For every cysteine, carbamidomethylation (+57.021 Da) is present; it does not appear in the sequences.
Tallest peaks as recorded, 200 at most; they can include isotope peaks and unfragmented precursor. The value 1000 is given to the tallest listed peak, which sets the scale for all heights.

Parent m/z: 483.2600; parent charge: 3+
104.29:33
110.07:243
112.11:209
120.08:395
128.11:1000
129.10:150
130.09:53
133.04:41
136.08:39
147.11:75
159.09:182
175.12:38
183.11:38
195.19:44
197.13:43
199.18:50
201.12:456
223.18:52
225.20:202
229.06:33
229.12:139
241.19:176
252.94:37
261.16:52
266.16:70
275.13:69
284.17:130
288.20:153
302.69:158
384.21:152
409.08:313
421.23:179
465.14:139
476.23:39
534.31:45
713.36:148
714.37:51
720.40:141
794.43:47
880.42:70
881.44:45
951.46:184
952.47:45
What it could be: {"[Acetyl]-LLDIACWIHHK": 0.90}
Mods: acetylation on the N-terminus; Molecular formula: C67H102N18O16S; Theoretical neutral mass: 1446.7442 Da; Backbone bonds with an ion: 8 of 10; Residues whose order the peaks leave open: L1-D3
Annotation:
147.11 → y1+
284.17 → y2+
421.23 → y3+
534.31 → y4+
720.40 → y5+
880.42 → y6+
951.46 → y7+
476.23 → y7++
384.21 → b3+
129.10 → y1-H2O+
130.09 → y1-NH3+
266.16 → y2-H2O+
128.11 → a1+
241.19 → a2+
201.12 → internal LD-CO
229.12 → internal LD
275.13 → internal HH
110.07 → H immonium
133.04 → C(cam) immonium
159.09 → W immonium
952.47 → y7+ isotope

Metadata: The sample was sourced from Homo sapiens. The sample: strain: OVISE; material: cultured cells; genotype: ARID1A mutant with tet-inducible wild-type ARID1A; treatment: vehicle (DMSO); time: 96 h; medium: RPMI 1640 with 10% fetal calf serum. The protein sample was treated with trypsin for digestion. Peptides were fragmented with HCD.